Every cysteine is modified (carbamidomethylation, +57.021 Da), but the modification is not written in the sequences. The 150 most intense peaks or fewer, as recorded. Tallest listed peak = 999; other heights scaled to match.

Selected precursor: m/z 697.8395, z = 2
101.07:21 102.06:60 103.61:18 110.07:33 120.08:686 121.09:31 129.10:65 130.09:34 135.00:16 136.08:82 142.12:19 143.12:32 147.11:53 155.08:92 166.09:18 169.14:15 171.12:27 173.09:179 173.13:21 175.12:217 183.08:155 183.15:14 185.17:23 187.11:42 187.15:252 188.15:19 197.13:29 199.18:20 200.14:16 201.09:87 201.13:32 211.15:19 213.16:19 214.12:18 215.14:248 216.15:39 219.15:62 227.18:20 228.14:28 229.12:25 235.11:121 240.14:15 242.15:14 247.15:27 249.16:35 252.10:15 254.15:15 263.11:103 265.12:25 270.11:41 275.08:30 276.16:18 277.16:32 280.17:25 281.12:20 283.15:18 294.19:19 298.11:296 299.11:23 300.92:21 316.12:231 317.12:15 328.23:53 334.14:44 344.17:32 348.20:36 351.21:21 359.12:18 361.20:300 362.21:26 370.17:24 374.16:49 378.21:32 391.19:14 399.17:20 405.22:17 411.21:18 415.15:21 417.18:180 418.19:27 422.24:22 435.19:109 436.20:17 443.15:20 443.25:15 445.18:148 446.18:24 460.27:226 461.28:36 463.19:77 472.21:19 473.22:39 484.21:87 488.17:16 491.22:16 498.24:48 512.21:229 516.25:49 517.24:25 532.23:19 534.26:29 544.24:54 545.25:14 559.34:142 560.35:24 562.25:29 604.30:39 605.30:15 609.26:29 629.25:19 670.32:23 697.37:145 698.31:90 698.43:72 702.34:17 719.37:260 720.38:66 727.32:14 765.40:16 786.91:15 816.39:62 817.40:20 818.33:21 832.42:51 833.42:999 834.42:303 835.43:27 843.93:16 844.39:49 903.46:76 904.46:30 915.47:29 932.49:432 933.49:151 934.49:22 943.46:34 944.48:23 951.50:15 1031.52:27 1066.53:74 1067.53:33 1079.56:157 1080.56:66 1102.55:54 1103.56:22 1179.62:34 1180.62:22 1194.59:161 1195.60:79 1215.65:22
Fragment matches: 833.42 -> y6, 120.08 -> imm. F, 932.49 -> y7, 834.42 -> y6 iso1, 361.20 -> y2, 298.11 -> b3-H2O, 719.37 -> y5, 316.12 -> b3, 460.27 -> y3, 175.12 -> y1, 173.09 -> a2, 1194.59 -> y9, 1079.56 -> y8, 183.08 -> b2-H2O, 933.49 -> y7 iso1, 445.18 -> b4-H2O, 559.34 -> y4, 235.11 -> int DF-CO, 435.19 -> a4, 263.11 -> int DF, 201.09 -> b2, 1195.60 -> y9 iso1, 463.19 -> b4, 720.38 -> y5 iso1, 1080.56 -> y8 iso1, 219.15 -> int FV-CO, 816.39 -> y6-NH3, 102.06 -> a1, 544.24 -> b5-H2O, 374.16 -> int VNC, 334.14 -> int ADF, 473.22 -> int VNCV, 461.28 -> y3 iso1, 344.17 -> y2-NH3, 121.09 -> imm. F iso1, 275.08 -> int NC, 915.47 -> y7-NH3, 835.43 -> y6 iso2, 247.15 -> int FV, 362.21 -> y2 iso1, 560.35 -> y4 iso1, 446.18 -> b4-H2O iso1, 299.11 -> b3-H2O iso1, 934.49 -> y7 iso2, 818.33 -> b7-H2O, 817.40 -> y6-NH3 iso1, 214.12 -> int VN, 436.20 -> a4 iso1, 702.34 -> y5-NH3, 443.25 -> y3-NH3, 317.12 -> b3 iso1, 545.25 -> b5-H2O iso1
Peptide call: EADFVNCVVWR
Conf.: near certain, 99%
Modified residues: only the fixed ones
Molecular formula: C62H91N17O18S
Calculated monoisotopic mass: 1393.6449 Da
Intensity explained: 63%
Source protein: Single-stranded DNA-binding protein (ssbA, A0A1D2M051)
Protein's organism: Brochothrix thermosphacta
Observed mass: 1393.664 Da
Order not fixed by the main ion series: E1-A2

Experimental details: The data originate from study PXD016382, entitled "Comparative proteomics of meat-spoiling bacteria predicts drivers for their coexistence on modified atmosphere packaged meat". The sample: material: bacterial cells; medium: meat simulation medium; time: exponential growth phase. Enzyme used for proteolysis: trypsin. Instrument and fragmentation method: Q Exactive HF-X, HCD.